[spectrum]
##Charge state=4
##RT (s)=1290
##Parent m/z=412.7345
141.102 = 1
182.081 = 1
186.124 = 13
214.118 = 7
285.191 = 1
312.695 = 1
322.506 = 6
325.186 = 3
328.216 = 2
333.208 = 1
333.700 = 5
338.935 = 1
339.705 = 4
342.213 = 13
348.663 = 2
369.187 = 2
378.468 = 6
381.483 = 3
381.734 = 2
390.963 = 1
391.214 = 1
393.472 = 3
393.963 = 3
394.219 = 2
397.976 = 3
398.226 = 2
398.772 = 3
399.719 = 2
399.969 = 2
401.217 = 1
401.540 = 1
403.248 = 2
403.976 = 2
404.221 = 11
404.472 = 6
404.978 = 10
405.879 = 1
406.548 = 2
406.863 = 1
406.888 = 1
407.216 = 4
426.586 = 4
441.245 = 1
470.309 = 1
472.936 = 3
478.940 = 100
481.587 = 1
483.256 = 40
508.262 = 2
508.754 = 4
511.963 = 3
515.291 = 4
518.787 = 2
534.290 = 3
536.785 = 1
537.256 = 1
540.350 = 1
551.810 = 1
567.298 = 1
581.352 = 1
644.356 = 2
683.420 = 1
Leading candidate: NVLRVTPSGSSAKKGF (fairly confident, 90%)
PTMs: none; Molecular formula: C72H122N22O22; Matched intensity: 62%; Bond coverage: 5 of 15; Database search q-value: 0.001; Protein match: Small ribosomal subunit protein uS17 N-terminal domain-containing protein (CHLRE_12g514500v5, A8JHC3); Species: Chlamydomonas reinhardtii
Annotated peaks:
186.12,a2
214.12,b2
322.51,y10³⁺
333.21,b6-H2O²⁺
333.70,b6-NH3²⁺
342.21,b6²⁺
381.73,b7-H2O²⁺
391.21,y8²⁺
441.25,y13³⁺
470.31,internal LRVT
478.94,y14³⁺
483.26,y10²⁺
511.96,y15³⁺
683.42,b6

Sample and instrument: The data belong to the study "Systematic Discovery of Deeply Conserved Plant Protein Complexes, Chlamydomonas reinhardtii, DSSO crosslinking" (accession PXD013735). Derived from Chlamydomonas reinhardtii. Proteolysis was carried out with chymotrypsin. Instrument: Orbitrap Fusion Lumos, CID.